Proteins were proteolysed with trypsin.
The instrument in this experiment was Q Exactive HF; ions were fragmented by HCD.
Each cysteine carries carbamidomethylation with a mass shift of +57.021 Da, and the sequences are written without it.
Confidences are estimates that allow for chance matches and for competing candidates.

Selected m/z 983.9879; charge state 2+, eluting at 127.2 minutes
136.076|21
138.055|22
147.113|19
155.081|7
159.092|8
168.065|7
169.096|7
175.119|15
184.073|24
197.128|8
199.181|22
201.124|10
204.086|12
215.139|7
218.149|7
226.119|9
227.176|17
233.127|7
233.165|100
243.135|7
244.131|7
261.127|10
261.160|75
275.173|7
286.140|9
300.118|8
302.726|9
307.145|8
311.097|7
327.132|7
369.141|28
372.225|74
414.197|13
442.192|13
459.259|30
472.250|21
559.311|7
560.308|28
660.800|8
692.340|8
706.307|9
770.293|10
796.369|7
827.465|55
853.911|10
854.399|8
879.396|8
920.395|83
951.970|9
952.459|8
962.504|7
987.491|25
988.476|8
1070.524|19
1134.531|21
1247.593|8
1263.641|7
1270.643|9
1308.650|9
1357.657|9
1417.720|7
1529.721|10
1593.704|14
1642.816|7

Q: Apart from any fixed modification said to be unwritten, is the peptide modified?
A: Yes, specifically deamidation on N4 and oxidation on M9.

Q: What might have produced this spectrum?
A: FILN[+0.9840]GSSIM[+15.9949]CPGLTSPGAK
Est. probability: 0.98

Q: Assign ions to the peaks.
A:
233.165,a2
261.160,b2
372.225,y4
827.465,y9
459.259,y5
560.308,y6
987.491,y10
199.181,int. IL-CO
1134.531,y11
472.250,b4-NH3
147.113,y1
1070.524,y11-CH4SO
227.176,int. IL
1593.704,y16
201.124,y2-NH3
853.911,y17^2
1529.721,y16-CH4SO
261.127,int. IM[+15.9949]
1270.643,y13-CH4SO
286.140,int. LN[+0.9840]G
226.119,int. PGA
1247.593,y12
197.128,int. LT-H2O
215.139,int. LT
1642.816,y17-CH4SO
275.173,y3
218.149,y2
155.081,int. PG

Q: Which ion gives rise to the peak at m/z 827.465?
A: m/z 827.465 represents y9, namely the last 9 residues (PGLTSPGAK), charge 1+.

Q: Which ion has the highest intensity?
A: The ion observed at m/z 233.165 is a2. It represents the first 2 residues (FI), charge 1+, minus CO.

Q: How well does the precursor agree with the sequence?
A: The expected m/z is 983.9843, making the error +3.7 ppm.

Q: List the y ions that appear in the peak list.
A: y1, y2, y3, y4, y5, y6, y9, y10, y11, y12, y16 and y17.